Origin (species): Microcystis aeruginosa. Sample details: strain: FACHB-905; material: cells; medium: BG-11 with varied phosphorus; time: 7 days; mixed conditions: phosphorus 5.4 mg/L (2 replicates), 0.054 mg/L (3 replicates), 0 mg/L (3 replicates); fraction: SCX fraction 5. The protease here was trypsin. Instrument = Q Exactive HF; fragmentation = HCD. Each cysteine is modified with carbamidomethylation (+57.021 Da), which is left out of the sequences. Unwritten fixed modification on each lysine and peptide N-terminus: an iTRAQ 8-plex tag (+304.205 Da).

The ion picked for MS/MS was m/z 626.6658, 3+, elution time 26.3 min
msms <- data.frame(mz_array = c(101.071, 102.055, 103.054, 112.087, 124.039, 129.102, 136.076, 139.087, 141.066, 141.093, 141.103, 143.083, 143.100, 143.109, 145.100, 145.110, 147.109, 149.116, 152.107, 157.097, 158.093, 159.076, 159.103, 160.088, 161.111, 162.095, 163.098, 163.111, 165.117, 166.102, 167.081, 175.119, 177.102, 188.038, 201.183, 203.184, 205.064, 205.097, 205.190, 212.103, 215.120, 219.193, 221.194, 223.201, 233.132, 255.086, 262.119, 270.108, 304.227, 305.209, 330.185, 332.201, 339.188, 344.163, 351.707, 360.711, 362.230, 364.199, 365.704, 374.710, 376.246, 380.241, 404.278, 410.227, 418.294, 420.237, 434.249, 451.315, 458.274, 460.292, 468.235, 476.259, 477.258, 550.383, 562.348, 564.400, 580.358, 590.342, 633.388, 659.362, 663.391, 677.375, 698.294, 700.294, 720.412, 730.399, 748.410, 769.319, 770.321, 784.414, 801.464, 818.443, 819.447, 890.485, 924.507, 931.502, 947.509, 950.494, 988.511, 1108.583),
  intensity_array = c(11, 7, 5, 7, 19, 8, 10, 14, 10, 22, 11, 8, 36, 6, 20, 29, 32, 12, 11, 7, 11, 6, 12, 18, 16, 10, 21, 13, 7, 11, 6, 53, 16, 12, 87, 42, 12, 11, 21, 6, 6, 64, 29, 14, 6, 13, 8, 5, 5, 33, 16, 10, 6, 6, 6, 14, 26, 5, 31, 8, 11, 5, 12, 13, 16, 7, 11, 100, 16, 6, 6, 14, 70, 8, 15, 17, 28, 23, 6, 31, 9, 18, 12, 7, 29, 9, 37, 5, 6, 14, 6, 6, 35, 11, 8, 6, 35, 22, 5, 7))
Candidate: GN[+0.9840]LSAAAGFGM[+15.9949]EK [99%]
Molecular formula: C67[13C]14H132N20[15N]2O26S; Monoisotopic mass: 1876.9814 Da; Bond coverage: 12 of 12; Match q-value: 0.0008
Assignments: 102.06 E immonium; 262.12 GFG internal; 305.21 whole tag; 332.20 y3-CH4SO++; 362.23 b1; 364.20 y3++; 451.32 y1; 477.26 b2; 562.35 a3; 580.36 y2; 590.34 b3; 659.36 b4-H2O; 663.39 y3-CH4SO; 677.38 b4; 720.41 a5; 730.40 b5-H2O; 748.41 b5; 784.41 y4; 819.45 b6; 890.49 b7; 924.51 y6-CH4SO; 947.51 b8; 988.51 y6